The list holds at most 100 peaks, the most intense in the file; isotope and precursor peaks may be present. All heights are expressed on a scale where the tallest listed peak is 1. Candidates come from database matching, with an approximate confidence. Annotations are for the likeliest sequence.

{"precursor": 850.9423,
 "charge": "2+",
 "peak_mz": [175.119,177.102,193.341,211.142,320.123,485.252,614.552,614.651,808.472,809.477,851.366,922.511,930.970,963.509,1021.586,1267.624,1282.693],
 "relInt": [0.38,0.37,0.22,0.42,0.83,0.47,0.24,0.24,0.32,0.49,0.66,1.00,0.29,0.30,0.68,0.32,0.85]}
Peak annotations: 175.119 -> y1, 177.102 -> a2, 211.142 -> int(PI), 320.123 -> b3, 485.252 -> y3, 808.472 -> y6, 922.511 -> y7, 1021.586 -> y8, 1282.693 -> y10
Hits:
  GFDVNFVNPIIFYR [0.99]
Molecular formula: C83H117N19O20
Share of listed intensity explained: 66%
Bond coverage: 7 of 13
Observed mass: 1699.870 Da
Order not fixed by the main ion series: G1-D3, N5-F6, P9-I11, F12-Y13

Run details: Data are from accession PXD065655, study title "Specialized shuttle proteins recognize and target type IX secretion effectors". The sample material stems from Flavobacterium johnsoniae. Conditions of this sample: strain: CJ1827 (streptomycin-resistant derivative of ATCC 17061); material: cell lysate; medium: Casitone Yeast Extract (CYE); extract: anti-GFP co-immunoprecipitation after DSSO cross-linking. enzyme=trypsin. Mass spectrometer used: Q Exactive Plus. Fragment peaks have been charge-reduced to 1+ wherever their charge could be determined.